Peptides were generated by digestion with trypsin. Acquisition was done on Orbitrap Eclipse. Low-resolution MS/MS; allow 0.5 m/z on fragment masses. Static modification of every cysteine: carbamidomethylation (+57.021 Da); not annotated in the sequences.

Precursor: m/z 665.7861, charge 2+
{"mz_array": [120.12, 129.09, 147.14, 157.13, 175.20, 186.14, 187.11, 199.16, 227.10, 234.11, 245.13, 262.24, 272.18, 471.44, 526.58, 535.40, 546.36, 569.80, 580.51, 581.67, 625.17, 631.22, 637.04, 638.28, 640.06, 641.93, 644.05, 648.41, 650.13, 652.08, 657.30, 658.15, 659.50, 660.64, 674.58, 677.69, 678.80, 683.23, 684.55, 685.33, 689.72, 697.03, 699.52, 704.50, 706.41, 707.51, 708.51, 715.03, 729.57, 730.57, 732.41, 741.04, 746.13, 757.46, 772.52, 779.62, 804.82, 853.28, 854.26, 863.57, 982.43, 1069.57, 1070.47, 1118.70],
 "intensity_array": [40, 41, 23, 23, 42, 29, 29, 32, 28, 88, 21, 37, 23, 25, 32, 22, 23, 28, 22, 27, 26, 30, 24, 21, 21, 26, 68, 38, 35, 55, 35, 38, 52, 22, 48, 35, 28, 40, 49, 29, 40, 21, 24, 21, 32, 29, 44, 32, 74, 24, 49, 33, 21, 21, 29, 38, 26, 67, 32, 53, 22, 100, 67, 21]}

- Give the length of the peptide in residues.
  It contains 10 residues.

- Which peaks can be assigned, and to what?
    175.20 y1+ +R
  546.36 y4+ +SHF
  706.41 y5+ +C
  853.28 y6+ +F
  982.43 y7+ +E
  1069.57 y8+ +S
  535.40 y8++
  262.24 b2+ +NF
  625.17 b5+ +SEF
  157.13 y1-H2O+
  245.13 b2-NH3+
  234.11 a2+
  120.12 immonium F
  854.26 y6+ iso1
  1070.47 y8+ iso1

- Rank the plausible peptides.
  NFSEFCSHFR
Estimated confidence: very strong